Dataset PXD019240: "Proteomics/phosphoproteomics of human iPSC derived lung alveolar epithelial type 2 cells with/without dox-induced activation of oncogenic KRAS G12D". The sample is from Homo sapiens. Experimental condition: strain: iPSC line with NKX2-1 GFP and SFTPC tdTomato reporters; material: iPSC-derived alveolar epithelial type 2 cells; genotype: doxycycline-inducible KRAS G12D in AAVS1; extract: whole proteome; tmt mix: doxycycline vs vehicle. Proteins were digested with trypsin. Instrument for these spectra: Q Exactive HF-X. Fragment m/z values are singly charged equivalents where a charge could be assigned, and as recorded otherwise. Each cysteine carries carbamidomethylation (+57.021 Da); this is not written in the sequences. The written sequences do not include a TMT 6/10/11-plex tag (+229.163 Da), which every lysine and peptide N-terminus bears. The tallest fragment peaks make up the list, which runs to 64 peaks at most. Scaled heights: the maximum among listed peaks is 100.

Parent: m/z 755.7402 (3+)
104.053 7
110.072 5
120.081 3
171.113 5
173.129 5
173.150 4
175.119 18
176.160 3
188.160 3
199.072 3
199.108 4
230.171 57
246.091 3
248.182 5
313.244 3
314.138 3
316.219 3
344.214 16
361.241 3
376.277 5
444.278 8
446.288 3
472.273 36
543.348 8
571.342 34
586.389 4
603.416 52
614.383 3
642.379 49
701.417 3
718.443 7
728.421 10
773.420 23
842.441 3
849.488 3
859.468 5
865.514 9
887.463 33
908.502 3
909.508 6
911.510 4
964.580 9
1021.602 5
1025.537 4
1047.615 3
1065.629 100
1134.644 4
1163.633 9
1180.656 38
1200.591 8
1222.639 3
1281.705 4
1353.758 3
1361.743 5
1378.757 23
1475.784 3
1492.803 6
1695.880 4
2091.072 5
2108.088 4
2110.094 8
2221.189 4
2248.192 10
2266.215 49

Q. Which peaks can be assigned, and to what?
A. 175.12 -> y1+, 603.42 -> y3+, 718.44 -> y4+, 865.51 -> y5+, 964.58 -> y6+, 1065.63 -> y7+, 1180.66 -> y8+, 1281.71 -> y9+, 1378.76 -> y10+, 1492.80 -> y11+, 344.21 -> b1+, 472.27 -> b2+, 571.34 -> b3+, 642.38 -> b4+, 773.42 -> b5+, 887.46 -> b6+, 1200.59 -> b9+, 586.39 -> y3-NH3+, 701.42 -> y4-NH3+, 1047.62 -> y7-H2O+, 1163.63 -> y8-NH3+, 1475.78 -> y11-NH3+, 316.22 -> a1+, 444.28 -> a2+, 543.35 -> a3+, 614.38 -> a4+, 859.47 -> a6+, 171.11 -> internal VA, 199.11 -> internal PT, 246.09 -> internal MN, 314.14 -> internal PTN(deam), 104.05 -> M immonium, 120.08 -> F immonium, 230.17 -> intact tag

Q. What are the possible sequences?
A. NQVAMNPTN(deam)TVFDAKR
Estimated confidence: almost certain
Other contenders: n/a

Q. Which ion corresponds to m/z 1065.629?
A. It is y7+ at m/z 1065.629: the last 7 residues (TVFDAKR), charge 1+.